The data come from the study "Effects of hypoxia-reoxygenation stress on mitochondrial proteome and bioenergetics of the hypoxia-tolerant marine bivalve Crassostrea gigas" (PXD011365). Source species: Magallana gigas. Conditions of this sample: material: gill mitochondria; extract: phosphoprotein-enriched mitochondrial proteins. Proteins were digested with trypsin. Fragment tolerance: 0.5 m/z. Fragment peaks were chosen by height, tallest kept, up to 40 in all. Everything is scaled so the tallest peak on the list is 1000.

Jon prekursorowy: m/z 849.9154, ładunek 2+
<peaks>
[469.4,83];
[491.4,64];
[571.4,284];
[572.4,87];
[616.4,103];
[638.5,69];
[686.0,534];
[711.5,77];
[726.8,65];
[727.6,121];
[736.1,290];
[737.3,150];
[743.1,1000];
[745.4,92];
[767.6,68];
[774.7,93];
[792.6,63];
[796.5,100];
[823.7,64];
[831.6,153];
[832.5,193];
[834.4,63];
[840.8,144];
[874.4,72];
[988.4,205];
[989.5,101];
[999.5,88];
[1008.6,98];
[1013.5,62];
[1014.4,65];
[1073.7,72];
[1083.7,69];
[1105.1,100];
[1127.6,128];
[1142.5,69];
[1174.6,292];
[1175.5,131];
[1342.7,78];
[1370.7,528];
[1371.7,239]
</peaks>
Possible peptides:
  TLNPVWNEEFFFR, probability 0.99
Calculated monoisotopic mass: 1697.8202 Da; Explained intensity: 58%; Backbone bonds with an ion: 8 of 12; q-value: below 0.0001; Order not fixed by the main ion series: T1-L2, P4-V5, F11-R13
What each peak is:
<peaks>
[469.4,83] "y(3)";
[491.4,64] "?";
[571.4,284] "?";
[572.4,87] "?";
[616.4,103] "y(4)";
[638.5,69] "?";
[686.0,534] "y(10)++";
[711.5,77] "b(6)";
[726.8,65] "?";
[727.6,121] "?";
[736.1,290] "?";
[737.3,150] "?";
[743.1,1000] "y(11)++";
[745.4,92] "y(5)";
[767.6,68] "?";
[774.7,93] "?";
[792.6,63] "?";
[796.5,100] "?";
[823.7,64] "?";
[831.6,153] "?";
[832.5,193] "?";
[834.4,63] "?";
[840.8,144] "parent-H2O++";
[874.4,72] "y(6)";
[988.4,205] "y(7)";
[989.5,101] "y(7) M+1";
[999.5,88] "?";
[1008.6,98] "?";
[1013.5,62] "?";
[1014.4,65] "?";
[1073.7,72] "?";
[1083.7,69] "b(9)";
[1105.1,100] "?";
[1127.6,128] "?";
[1142.5,69] "?";
[1174.6,292] "y(8)";
[1175.5,131] "y(8) M+1";
[1342.7,78] "?";
[1370.7,528] "y(10)";
[1371.7,239] "y(10) M+1"
</peaks>